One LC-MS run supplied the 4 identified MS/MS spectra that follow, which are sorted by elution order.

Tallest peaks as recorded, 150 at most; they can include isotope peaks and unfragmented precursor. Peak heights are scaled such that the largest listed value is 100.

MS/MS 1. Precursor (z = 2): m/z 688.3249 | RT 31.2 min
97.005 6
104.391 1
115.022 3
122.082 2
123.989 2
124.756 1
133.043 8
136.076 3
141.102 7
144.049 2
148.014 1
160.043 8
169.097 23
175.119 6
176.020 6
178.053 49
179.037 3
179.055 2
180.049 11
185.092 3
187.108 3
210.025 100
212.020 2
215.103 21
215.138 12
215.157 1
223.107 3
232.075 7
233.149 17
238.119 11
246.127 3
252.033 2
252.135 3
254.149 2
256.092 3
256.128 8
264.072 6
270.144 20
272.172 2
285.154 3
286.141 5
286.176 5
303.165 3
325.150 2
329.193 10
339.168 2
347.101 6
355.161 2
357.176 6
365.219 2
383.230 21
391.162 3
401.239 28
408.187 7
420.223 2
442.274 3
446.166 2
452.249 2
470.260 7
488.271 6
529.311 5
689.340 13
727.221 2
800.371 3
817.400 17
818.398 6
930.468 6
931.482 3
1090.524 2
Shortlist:
- VDAC(cam)IQC(cam)SLGPR: secure
Mods: carbamidomethylation on C4 and carbamidomethylation on C7
Monoisotopic mass: 1374.6384 Da
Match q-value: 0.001
Observed mass: 1374.635 Da
Peaks accounted for: [(133.043, "C(cam) immonium"), (175.119, "y1"), (187.108, "a2"), (215.103, "b2"), (272.172, "y2"), (286.141, "b3"), (329.193, "y3"), (442.274, "y4"), (446.166, "b4"), (529.311, "y5"), (800.371, "y7-NH3"), (817.400, "y7"), (818.398, "y7+i"), (1090.524, "y9")]

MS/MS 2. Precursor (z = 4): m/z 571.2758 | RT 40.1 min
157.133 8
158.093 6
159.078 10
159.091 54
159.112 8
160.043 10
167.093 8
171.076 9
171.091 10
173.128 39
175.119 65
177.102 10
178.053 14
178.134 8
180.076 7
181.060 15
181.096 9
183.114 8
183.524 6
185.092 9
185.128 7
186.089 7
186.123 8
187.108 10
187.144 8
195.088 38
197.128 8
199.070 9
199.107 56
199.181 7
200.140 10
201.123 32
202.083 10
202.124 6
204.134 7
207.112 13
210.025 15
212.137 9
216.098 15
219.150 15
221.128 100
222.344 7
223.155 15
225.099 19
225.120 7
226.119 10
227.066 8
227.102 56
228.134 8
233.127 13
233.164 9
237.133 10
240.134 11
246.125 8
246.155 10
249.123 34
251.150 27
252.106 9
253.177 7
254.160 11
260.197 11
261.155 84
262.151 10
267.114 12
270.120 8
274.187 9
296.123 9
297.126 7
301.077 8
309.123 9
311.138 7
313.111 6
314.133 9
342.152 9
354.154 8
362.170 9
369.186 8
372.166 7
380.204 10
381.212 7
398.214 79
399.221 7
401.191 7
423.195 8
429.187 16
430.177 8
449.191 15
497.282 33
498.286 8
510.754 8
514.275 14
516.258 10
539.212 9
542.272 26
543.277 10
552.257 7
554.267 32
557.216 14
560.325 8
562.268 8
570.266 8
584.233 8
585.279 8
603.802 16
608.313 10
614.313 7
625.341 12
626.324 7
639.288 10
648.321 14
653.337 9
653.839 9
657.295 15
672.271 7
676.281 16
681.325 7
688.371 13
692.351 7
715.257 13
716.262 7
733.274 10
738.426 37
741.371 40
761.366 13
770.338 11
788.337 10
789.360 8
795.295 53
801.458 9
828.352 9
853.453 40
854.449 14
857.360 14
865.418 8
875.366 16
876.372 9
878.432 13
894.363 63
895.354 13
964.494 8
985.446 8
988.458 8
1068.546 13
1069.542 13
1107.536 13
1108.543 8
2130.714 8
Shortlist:
- ISFGHIDMSPESQDLQVHGGK: probable
Mods: none
Monoisotopic mass: 2281.0797 Da
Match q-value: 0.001
Observed mass: 2281.074 Da
Peaks accounted for: [(173.128, "a2"), (183.114, "b2-H2O"), (186.123, "y2-H2O"), (187.108, "y2-NH3"), (201.123, "b2"), (202.124, "b2+i"), (204.134, "y2"), (252.106, "internal-HGG"), (261.155, "y3"), (296.123, "internal-SPE-H2O"), (314.133, "internal-SPE"), (380.204, "y4-H2O"), (398.214, "y4"), (399.221, "y4+i"), (423.195, "internal-GHID"), (429.187, "internal-SFGH"), (497.282, "y5"), (498.286, "y5+i"), (514.275, "a5"), (542.272, "b5"), (543.277, "b5+i"), (557.216, "internal-PESQD"), (608.313, "y6-NH3"), (625.341, "y6"), (738.426, "y7"), (761.366, "precursor(3+)"), (853.453, "y8"), (854.449, "y8+i"), (988.458, "b9"), (1068.546, "y10"), (1069.542, "y10+i")]

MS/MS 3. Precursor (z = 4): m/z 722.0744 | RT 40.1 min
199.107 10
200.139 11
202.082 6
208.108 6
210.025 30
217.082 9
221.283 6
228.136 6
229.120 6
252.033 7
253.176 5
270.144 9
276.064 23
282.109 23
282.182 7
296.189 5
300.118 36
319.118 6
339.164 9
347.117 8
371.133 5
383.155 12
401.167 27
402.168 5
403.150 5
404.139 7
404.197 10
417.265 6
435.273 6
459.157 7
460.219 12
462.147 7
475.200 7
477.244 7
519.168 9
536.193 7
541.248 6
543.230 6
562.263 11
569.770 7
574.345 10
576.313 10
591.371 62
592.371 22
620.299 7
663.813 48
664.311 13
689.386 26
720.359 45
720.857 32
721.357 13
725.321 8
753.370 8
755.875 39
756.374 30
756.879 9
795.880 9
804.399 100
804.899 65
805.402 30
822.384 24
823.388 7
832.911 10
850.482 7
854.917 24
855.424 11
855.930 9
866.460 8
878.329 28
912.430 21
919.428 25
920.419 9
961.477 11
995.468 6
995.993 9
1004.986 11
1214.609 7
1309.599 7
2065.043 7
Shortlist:
- AKDC(cam)WGC(cam)PSDTPALSTC(cam)SNADIFRR: secure
Mods: carbamidomethylation on C4, carbamidomethylation on C7 and carbamidomethylation on C17
Monoisotopic mass: 2884.2691 Da
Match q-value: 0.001
Observed mass: 2884.268 Da
Peaks accounted for: [(199.107, "internal-TP"), (200.139, "b2"), (202.082, "internal-SN"), (217.082, "internal-DT"), (229.120, "internal-DI"), (270.144, "internal-TPA"), (276.064, "internal-DC(cam)"), (282.109, "internal-PSD-H2O"), (282.182, "internal-PAL"), (296.189, "y4(2+)"), (300.118, "internal-PSD"), (347.117, "internal-C(cam)W"), (401.167, "internal-PSDT"), (402.168, "internal-PSDT+i"), (404.139, "internal-C(cam)WG"), (475.200, "b4"), (519.168, "internal-DC(cam)WG"), (569.770, "y9(2+)"), (574.345, "y4-NH3"), (591.371, "y4"), (592.371, "y4+i"), (620.299, "y10(2+)"), (663.813, "y11(2+)"), (664.311, "y11(2+)+i"), (720.359, "y12(2+)"), (720.857, "y12(2+)+i"), (721.357, "y12(2+)+2i"), (755.875, "y13(2+)"), (756.374, "y13(2+)+i"), (756.879, "y13(2+)+2i"), (795.880, "y14-NH3(2+)"), (804.399, "y14(2+)"), (804.899, "y14(2+)+i"), (805.402, "y14(2+)+2i"), (854.917, "y15(2+)"), (855.424, "y15(2+)+i"), (855.930, "y15(2+)+2i"), (878.329, "b7"), (912.430, "y16(2+)"), (961.477, "y8-NH3"), (995.468, "y18-H2O(2+)"), (1309.599, "y11-NH3")]

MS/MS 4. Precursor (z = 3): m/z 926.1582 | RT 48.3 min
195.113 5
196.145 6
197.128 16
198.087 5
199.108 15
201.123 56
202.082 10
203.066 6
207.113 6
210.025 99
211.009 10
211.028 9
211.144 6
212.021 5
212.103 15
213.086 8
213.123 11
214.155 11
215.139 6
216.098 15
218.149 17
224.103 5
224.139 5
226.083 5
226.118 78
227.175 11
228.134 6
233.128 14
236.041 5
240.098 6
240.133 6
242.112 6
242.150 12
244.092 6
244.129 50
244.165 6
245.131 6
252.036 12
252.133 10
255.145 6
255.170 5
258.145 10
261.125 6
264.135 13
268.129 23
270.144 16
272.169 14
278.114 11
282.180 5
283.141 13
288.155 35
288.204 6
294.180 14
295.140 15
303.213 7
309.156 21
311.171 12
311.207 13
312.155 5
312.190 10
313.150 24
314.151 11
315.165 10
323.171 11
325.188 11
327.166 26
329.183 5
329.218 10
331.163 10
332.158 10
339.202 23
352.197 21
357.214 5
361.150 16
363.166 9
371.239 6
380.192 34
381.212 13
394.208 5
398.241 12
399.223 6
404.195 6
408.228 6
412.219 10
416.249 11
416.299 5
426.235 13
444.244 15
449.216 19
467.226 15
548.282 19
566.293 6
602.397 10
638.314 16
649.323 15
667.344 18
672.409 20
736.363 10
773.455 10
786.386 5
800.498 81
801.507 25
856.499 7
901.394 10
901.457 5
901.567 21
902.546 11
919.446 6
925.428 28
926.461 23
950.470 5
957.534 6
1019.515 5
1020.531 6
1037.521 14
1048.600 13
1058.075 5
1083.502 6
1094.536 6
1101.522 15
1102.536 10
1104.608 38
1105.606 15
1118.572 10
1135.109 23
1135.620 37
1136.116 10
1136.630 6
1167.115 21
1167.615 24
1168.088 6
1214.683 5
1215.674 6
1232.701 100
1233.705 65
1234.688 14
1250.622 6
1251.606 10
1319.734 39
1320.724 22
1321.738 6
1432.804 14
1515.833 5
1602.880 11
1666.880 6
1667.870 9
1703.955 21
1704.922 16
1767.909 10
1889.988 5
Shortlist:
- GVSLSPGPGASVTSM(ox)LSPSFTPTSVIRK: probable
Mods: oxidation on M15
Monoisotopic mass: 2775.4477 Da
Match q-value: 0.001
Observed mass: 2775.453 Da
Peaks accounted for: [(198.087, "internal-GAS-H2O"), (212.103, "internal-GPG"), (216.098, "internal-GAS"), (224.103, "internal-SPG-H2O"), (226.118, "b3-H2O"), (240.133, "internal-ASV-H2O"), (242.112, "internal-SPG"), (244.129, "b3"), (245.131, "b3+i"), (252.133, "internal-PGP"), (258.145, "internal-ASV"), (270.144, "internal-SLS-H2O"), (283.141, "internal-GPGA"), (288.155, "internal-SLS"), (303.213, "y2"), (309.156, "internal-PGPG"), (313.150, "internal-PGAS"), (314.151, "internal-PSF-H2O"), (315.165, "internal-GASV"), (329.218, "a4"), (332.158, "internal-PSF"), (339.202, "b4-H2O"), (357.214, "b4"), (380.192, "internal-PGPGA"), (412.219, "internal-PGASV"), (416.249, "a5"), (416.299, "y3"), (426.235, "b5-H2O"), (444.244, "b5"), (467.226, "internal-PGPGAS"), (602.397, "y5"), (800.498, "y7"), (801.507, "y7+i"), (1048.600, "y9"), (1118.572, "y22(2+)"), (1135.109, "y23-CH4SO(2+)"), (1135.620, "y23-CH4SO(2+)+i"), (1136.116, "y23-CH4SO(2+)+2i"), (1167.115, "y23(2+)"), (1167.615, "y23(2+)+i"), (1214.683, "y11-H2O"), (1215.674, "y11-NH3"), (1232.701, "y11"), (1233.705, "y11+i"), (1319.734, "y12"), (1432.804, "y13"), (1602.880, "y15-CH4SO"), (1666.880, "y15"), (1667.870, "y15+i"), (1767.909, "y16")]

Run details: Sample source (organism): Xenopus laevis. Experimental condition: material: oocyte lysate, cross-linked, size-exclusion void-volume fractions; time: stage II oocyte. Proteins were proteolysed with trypsin. Data acquired on Q Exactive.